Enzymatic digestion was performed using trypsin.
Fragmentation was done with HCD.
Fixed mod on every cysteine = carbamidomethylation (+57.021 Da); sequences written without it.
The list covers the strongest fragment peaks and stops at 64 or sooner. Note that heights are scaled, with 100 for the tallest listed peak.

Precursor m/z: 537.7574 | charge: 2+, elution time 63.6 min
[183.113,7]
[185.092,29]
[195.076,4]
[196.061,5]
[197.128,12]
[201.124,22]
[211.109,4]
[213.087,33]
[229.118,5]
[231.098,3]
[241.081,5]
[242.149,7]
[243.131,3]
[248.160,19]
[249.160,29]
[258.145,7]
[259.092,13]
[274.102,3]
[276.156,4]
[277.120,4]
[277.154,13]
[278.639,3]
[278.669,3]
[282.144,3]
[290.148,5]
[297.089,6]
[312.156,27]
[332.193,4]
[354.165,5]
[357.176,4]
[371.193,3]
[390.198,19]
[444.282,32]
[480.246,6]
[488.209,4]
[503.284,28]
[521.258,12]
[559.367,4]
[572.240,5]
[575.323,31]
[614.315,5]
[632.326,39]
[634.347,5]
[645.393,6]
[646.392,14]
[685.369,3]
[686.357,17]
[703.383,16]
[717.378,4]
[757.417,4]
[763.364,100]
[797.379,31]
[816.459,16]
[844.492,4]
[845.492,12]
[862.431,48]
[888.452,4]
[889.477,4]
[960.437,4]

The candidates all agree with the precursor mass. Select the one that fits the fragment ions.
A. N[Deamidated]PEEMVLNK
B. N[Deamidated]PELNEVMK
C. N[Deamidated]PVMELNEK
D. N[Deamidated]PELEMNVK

Option: C; peptide: N[Deamidated]PVMELNEK. Ion matches (b and y): 3 for A, 4 for B, 10 for C and 3 for D.

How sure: confident, 99%
Marked peaks: 763.364 = y6 | 862.431 = y7 | 632.326 = y5 | 213.087 = b2 | 185.092 = a2 | 503.284 = y4 | 312.156 = b3 | 390.198 = y3 | 197.128 = int PV | 258.145 = y2-H2O | 480.246 = y8++ | 614.315 = y5-H2O | 572.240 = b5 | 196.061 = b2-NH3 | 276.156 = y2 | 357.176 = int ELN | 195.076 = b2-H2O